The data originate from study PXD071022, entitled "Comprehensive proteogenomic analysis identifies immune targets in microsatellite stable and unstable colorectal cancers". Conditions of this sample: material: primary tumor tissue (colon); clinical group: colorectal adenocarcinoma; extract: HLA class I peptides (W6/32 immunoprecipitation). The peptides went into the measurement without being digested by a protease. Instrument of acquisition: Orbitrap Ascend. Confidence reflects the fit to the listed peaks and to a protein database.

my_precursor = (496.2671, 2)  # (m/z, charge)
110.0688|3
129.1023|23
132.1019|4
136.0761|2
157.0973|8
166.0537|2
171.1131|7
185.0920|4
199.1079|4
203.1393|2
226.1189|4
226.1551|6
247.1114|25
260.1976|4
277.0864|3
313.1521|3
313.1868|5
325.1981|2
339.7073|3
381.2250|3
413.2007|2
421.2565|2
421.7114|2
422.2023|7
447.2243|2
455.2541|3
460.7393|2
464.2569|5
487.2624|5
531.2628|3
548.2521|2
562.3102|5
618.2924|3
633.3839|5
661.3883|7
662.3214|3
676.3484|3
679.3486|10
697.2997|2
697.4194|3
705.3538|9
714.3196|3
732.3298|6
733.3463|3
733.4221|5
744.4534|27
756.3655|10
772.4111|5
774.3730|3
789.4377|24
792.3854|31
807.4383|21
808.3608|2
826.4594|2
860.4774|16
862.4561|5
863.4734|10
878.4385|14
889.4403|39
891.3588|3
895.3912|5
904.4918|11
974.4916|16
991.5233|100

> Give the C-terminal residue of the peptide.
Leucine or isoleucine (L/I)

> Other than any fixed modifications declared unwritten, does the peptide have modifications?
No.

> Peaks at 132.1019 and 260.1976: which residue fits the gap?
Gap of 128.0957 observed, consistent with residue mass 128.0950 for lysine (K).

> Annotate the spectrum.
- y1 +L, 132.1019
- y2 +K, 260.1976
- y6, 679.3486
- y7 +K, 807.4383
- y8 +P, 904.4918
- b2 +SP, 185.0920
- b3 +K, 313.1868
- b5 +SM, 531.2628
- b6 +S, 618.2924
- b7 +N, 732.3298
- y6-NH3, 662.3214
- b7-H2O, 714.3196
- b8-H2O++, 421.7114
- b8-NH3++, 422.2023
- a2, 157.0973
- precursor-H2O++, 487.2624
- precursor, 991.5233

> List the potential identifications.
SPKSMSNKL - near certain
Probably co-isolated: KPAQHVQAL/2 at m/z 496.29, with y2 203.1393, b2 226.1551, b5 562.3102, b7 789.4377, b8 860.4774, y8 863.4734